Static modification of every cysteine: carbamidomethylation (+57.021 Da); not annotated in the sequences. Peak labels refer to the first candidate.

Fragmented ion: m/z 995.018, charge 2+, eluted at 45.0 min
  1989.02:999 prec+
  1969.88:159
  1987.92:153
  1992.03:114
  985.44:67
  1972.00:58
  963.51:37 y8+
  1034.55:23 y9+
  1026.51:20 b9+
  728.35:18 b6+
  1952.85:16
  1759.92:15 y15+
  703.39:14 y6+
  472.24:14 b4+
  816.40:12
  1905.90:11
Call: TQELQQNLAPYGEELKK (0.90)
Formula: C87H141N23O30
Theoretical neutral mass: 1988.0215 Da
Matched intensity: 66%
Bond coverage: 6 of 16
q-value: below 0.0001
Neutral mass: 1988.021 Da

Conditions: Cleaved with trypsin. Measured on timsTOF Pro.